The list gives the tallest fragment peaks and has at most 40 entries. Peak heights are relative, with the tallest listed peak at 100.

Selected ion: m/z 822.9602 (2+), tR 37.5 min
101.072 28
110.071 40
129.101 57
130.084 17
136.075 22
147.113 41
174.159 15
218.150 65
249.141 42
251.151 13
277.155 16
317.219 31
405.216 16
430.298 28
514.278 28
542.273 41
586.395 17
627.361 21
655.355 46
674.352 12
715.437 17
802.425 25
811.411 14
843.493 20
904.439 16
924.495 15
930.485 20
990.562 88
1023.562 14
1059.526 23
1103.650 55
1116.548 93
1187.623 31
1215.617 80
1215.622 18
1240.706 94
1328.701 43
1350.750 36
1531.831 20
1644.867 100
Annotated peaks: 147.11 [y1 +K], 218.15 [y2 +A], 317.22 [y3 +V], 430.30 [y4 +L], 586.40 [y6 +GV], 715.44 [y7 +E], 843.49 [y8 +Q], 990.56 [y9 +F], 1103.65 [y10 +L], 1240.71 [y11 +H], 1531.83 [y13 +YQ], 277.16 [b2 +IY], 405.22 [b3 +Q], 542.27 [b4 +H], 655.36 [b5 +L], 802.43 [b6 +F], 930.49 [b7 +Q], 1059.53 [b8 +E], 1116.55 [b9 +G], 1215.62 [b10 +V], 1328.70 [b11 +L], 129.10 [y1-H2O], 1350.75 [y12-H2O], 514.28 [a4], 627.36 [a5], 1187.62 [a10], 251.15 [internal HL], 101.07 [imm(Q)], 110.07 [imm(H)], 136.08 [imm(Y)]
First choice: IYQHLFQEGVLVAK
Probability: 99%
Formula: C78H121N19O20
Precursor mass error: +1.4 ppm
Intensity explained: 81%
Cleavages seen: 13 of 13
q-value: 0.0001
Order taken from the database: none

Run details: Cleaved with trypsin.